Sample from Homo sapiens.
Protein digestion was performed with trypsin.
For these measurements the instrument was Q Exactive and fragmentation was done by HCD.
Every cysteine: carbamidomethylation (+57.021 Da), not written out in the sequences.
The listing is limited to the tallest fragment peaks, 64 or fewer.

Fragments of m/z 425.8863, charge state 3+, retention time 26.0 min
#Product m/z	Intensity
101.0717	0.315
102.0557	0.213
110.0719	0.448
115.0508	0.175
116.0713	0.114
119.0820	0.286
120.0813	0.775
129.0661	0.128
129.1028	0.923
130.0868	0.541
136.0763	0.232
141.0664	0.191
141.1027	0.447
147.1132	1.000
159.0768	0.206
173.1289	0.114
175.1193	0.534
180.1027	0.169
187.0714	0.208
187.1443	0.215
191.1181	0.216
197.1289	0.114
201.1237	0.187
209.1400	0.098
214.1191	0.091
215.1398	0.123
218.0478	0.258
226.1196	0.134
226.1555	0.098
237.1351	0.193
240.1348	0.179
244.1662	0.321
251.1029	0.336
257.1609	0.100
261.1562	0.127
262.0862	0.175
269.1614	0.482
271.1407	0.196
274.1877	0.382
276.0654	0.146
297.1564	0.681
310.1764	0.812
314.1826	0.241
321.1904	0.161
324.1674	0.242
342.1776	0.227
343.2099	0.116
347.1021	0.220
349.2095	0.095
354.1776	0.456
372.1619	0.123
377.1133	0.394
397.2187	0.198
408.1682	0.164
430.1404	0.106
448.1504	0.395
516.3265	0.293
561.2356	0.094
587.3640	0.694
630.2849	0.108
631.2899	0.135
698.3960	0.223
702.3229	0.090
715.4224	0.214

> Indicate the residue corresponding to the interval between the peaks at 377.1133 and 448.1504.
Spacing 71.0371 -> alanine (A), residue mass 71.0371.

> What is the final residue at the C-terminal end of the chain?
It is arginine (R).

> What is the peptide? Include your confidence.
TCDALQAK[+114.0429]VR
Estimated probability: 0.99

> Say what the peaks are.
101.0717 is Imm-Q | 175.1193 is y1 | 257.1609 is y2-NH3 | 262.0862 is b2 | 274.1877 is y2 | 347.1021 is internal CDA | 377.1133 is b3 | 430.1404 is b4-H2O | 448.1504 is b4 | 516.3265 is y3 | 561.2356 is b5 | 587.3640 is y4 | 698.3960 is y5-NH3 | 715.4224 is y5

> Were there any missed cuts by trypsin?
Zero missed sites.

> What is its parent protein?
NAD(P) transhydrogenase, mitochondrial (NNT, Q13423), residues 1072 to 1081.

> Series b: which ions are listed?
b2, b3, b4 and b5.

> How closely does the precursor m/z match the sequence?
With a calculated m/z of 425.8873, the error comes to -2.4 ppm.